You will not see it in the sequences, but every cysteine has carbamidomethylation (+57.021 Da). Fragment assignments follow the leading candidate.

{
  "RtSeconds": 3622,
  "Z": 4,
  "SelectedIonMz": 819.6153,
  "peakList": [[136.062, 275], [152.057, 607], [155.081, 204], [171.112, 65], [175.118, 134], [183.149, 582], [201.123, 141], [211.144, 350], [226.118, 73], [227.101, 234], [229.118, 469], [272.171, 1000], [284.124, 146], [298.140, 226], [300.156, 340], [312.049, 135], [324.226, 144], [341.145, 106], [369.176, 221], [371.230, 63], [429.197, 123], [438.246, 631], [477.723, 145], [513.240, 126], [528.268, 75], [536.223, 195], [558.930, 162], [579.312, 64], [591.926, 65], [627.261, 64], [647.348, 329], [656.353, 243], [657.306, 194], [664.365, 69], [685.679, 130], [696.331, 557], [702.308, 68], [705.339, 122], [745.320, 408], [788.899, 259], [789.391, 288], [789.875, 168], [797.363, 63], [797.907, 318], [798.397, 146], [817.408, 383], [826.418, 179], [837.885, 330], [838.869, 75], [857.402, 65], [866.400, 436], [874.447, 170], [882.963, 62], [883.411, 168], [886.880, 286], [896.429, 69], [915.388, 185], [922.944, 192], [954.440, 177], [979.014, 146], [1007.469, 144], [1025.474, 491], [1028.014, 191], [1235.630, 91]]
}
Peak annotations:
175.118,y(1)
272.171,y(2)
536.223,y(4)
229.118,b(2)
300.156,b(3)
528.268,b(5)
657.306,b(6)
883.411,b(8)
954.440,b(9)
1025.474,b(10)
1235.630,b(12)
438.246,y(4)-H3PO4
745.320,y(13)-H3PO4++
886.880,y(16)-H3PO4++
915.388,y(17)-H3PO4++
1007.469,b(10)-H2O
201.123,a(2)
284.124,int(PGE)
298.140,int(PEA)
324.226,int(PIL)
341.145,int(GPGE)
369.176,int(PEAA)
429.197,int(EAVE)
579.312,int(PEAAPI)
Proposed peptides:
#1 VEAVEEPEAAPILGPGEPGPQAPS(ph)RT(ph)PS(ph)PR (confidence 50%)
#2 none of these (confidence 50%)

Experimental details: Sampled organism(s): Homo sapiens. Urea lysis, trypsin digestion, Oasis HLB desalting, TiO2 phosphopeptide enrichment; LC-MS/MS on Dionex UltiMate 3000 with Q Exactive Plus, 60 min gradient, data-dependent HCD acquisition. The peptides come from proteins digested with trypsin. Note that the data were acquired on Q Exactive Plus with HCD fragmentation.